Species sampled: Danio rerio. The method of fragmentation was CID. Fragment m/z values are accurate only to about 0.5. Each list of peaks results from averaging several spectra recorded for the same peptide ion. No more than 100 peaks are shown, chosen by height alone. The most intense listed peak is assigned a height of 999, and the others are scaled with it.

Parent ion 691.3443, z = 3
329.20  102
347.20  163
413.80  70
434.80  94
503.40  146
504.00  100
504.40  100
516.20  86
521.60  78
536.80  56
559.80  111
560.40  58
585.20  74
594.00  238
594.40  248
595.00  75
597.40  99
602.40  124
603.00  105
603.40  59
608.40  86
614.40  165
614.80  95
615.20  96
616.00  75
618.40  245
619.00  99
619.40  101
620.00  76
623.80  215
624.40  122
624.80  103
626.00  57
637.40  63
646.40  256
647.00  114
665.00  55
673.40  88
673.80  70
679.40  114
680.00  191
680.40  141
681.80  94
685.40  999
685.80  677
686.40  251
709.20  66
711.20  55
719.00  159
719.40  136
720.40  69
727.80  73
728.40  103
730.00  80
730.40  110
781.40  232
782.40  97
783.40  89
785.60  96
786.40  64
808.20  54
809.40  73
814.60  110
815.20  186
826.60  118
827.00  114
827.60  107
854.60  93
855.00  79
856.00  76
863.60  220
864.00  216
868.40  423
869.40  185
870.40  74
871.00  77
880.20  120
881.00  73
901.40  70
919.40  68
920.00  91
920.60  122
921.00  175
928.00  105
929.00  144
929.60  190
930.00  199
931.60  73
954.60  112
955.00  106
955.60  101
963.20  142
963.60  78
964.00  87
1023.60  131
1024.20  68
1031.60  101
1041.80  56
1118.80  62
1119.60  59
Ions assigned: parent-H2O+++ = 685.40, y8 = 868.40, b12++ = 646.40, y6 = 618.40, y7 = 781.40, b16++ = 863.60, y11++ = 623.80, y17++ = 929.60, y8 M+1 = 869.40, b6 = 614.40, y3 = 347.20, y5 = 503.40, b10-H2O = 1023.60, y16++ = 880.20, b8 = 826.60, b9 = 954.60, y10++ = 559.80, b11++ = 603.00, b17++ = 928.00, y3-H2O = 329.20, y9 = 1031.60, y7 M+1 = 782.40, b14++ or y14-H2O++ = 785.60, y12++ = 673.40, y9++ = 516.20, y13++ = 730.00, b18++ = 963.60, y16-H2O++ = 871.00, b12-H2O++ = 637.40
Peptide call: TIVNGELVQSYSYDGVEAK (confident, 99%)
PTMs: none
Formula: C91H142N22O33
Intensity explained: 39%
Cleavages seen: 14 of 18
Residues whose order the peaks leave open: T1-I2, N4-E6, G15-V16